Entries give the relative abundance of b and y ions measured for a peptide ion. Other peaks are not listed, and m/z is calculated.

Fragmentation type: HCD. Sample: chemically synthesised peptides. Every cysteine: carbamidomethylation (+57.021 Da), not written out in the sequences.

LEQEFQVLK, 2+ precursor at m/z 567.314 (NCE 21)
147.11/15 [y1]
243.13/75 [b2]
260.20/12 [y2]
359.27/9 [y3]
371.19/14 [b3]
446.25/49 [y7²⁺]
487.32/10 [y4]
500.24/9 [b4]
510.77/11 [y8²⁺]
634.39/19 [y5]
647.30/4 [b5]
763.43/31 [y6]
775.36/4 [b6]
891.49/100 [y7]
987.51/8 [b8]
1020.54/11 [y8]

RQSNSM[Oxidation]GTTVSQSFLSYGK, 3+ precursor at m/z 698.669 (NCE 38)
147.11/63 [y1]
204.13/56 [y2]
367.20/57 [y3]
372.20/7 [b3]
454.23/100 [y4]
486.24/39 [b4]
567.31/28 [y5]
573.27/42 [b5]
714.38/28 [y6]
720.31/39 [b6]
777.33/29 [b7]
801.41/50 [y7]
864.40/10 [b16²⁺]
878.38/9 [b8]
979.43/13 [b9]
1016.50/51 [y9]
1078.49/10 [b10]

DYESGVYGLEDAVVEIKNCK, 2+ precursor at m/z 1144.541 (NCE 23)
307.14/12 [y2]
408.14/9 [b3]
421.19/27 [y3]
549.28/77 [y4]
552.19/11 [b5]
651.26/70 [b6]
662.37/61 [y5]
791.41/63 [y6]
814.33/48 [b7]
819.41/39 [y14²⁺]
890.48/69 [y7]
897.46/39 [y16²⁺]
940.97/89 [y17²⁺]
984.43/28 [b9]
989.54/15 [y8]
1005.50/49 [y18²⁺]
1060.58/60 [y9]
1087.03/100 [y19²⁺]
1113.47/10 [b10]
1175.61/45 [y10]
1228.50/34 [b11]
1304.65/43 [y11]
1398.61/27 [b13]
1474.76/44 [y13]
1497.67/14 [b14]
1637.82/11 [y14]

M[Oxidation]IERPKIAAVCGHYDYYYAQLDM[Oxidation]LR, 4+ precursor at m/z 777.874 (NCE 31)
175.12/18 [y1]
261.13/5 [b2]
288.20/10 [y2]
332.18/9 [y5²⁺]
386.21/5 [b6²⁺]
390.17/4 [b3]
396.21/7 [y6²⁺]
431.73/6 [y7²⁺]
435.24/26 [y3]
442.75/10 [b7²⁺]
478.27/6 [b8²⁺]
493.92/5 [b13³⁺]
513.26/6 [y8²⁺]
513.79/6 [b9²⁺]
546.27/9 [b4]
548.28/4 [b14³⁺]
550.27/87 [y4]
563.33/6 [b10²⁺]
586.62/90 [b15³⁺]
640.97/53 [b16³⁺]
663.35/100 [y5]
695.33/16 [b17³⁺]
740.38/25 [b13²⁺]
749.68/3 [b18³⁺]
771.42/10 [b6]
791.41/83 [y6]
821.91/7 [b14²⁺]
862.45/84 [y7]
879.43/38 [b15²⁺]
960.96/69 [b16²⁺]
1025.51/32 [y8]
1042.49/82 [b17²⁺]
1112.99/4 [y18²⁺]
1124.02/27 [b18²⁺]
1159.54/13 [b19²⁺]
1169.54/3 [y19²⁺]
1188.57/8 [y9]
1223.57/4 [b20²⁺]
1466.66/3 [y11]

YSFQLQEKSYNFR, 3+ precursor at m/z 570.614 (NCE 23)
175.12/5 [y1]
251.10/26 [b2]
322.19/2 [y2]
407.71/3 [y6²⁺]
436.23/3 [y3]
472.24/2 [y7²⁺]
536.26/8 [y8²⁺]
556.27/18 [b9²⁺]
592.81/24 [y9²⁺]
639.31/9 [b5]
656.84/27 [y10²⁺]
730.37/100 [y11²⁺]
773.89/85 [y12²⁺]